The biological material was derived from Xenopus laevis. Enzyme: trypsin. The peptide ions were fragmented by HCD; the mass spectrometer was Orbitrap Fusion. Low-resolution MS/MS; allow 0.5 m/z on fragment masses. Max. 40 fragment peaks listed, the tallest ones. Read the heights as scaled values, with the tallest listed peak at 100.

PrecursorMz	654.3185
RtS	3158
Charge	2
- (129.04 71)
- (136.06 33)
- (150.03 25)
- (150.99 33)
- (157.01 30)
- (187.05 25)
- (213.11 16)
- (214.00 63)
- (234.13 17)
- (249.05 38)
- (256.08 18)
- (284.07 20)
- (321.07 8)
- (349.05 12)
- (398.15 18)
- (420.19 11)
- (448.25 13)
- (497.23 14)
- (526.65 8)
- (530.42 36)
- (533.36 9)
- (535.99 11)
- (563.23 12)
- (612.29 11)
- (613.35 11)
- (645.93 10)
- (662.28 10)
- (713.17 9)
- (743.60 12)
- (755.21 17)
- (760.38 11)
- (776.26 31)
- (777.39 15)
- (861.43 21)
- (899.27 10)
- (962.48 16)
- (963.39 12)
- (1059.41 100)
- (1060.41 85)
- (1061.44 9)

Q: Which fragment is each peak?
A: 234.13 [y2 +SK] | 448.25 [y4 +TL] | 563.23 [y5 +D] | 662.28 [y6 +V] | 776.26 [y7 +N] | 962.48 [y8 +W] | 1059.41 [y9 +P] | 530.42 [y9 2+] | 249.05 [b2 +TM(ox)] | 129.04 [y1-H2O] | 777.39 [y7 M+1] | 963.39 [y8 M+1] | 1060.41 [y9 M+1]

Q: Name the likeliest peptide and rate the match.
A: TM(ox)PWNVDTLSK 0.99

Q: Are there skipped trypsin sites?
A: Zero missed sites.

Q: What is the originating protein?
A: Hsp90 co-chaperone Cdc37 (cdc37.S, Q8AVN8), residues 111 to 121; it is shared, with other genes numbering 1.